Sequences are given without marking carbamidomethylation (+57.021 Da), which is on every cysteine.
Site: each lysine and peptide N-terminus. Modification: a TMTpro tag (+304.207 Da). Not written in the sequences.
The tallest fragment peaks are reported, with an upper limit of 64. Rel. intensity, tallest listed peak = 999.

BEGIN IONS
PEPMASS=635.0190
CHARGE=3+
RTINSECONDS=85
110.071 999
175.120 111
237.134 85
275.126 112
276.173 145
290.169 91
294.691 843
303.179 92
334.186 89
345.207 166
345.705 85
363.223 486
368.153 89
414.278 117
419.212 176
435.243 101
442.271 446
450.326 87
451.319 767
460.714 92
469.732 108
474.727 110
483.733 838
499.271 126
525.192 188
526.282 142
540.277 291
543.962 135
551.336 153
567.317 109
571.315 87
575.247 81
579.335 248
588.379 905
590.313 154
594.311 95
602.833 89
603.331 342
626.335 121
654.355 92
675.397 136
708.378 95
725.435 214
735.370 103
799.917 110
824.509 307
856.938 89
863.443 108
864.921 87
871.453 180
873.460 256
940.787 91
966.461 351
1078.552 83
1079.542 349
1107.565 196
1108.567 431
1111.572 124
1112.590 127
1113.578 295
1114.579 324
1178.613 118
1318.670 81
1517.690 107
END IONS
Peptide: HHEEEIVHHK
Reliability: near certain
PTMs: only the fixed ones
Monoisotopic mass: 1902.0357 Da
Bond coverage: 9 of 9
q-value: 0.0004
Source protein: ATPase inhibitor, mitochondrial (ATP5IF1, Q9UII2)
Neutral mass: 1902.035 Da
Ions assigned:
110.071 imm(H)
588.379 y2
294.691 y2++
483.733 b5++
451.319 y1
363.223 y3++
442.271 b1
966.461 b5
1079.542 b6
824.509 y4
540.277 b6++
579.335 b2
725.435 y3
525.192 internal HEEE
419.212 b4++
551.336 a2
1178.613 b7
414.278 a1
275.126 internal HH
474.727 b5-H2O++
708.378 b3
654.355 y8-NH3++
290.169 b2++
237.134 internal VH

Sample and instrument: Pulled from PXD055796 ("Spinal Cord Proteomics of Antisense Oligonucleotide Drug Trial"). Organism of origin: Homo sapiens. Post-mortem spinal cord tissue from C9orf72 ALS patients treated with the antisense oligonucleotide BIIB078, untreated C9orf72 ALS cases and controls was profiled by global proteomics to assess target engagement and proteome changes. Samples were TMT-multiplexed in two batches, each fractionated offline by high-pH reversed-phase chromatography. Sample details: run type: fraction series; material: spinal cord tissue; extract: high-pH reversed-phase peptide fraction; fraction: 58. Digested with trypsin. Instrument: Orbitrap Astral; fragmentation: HCD.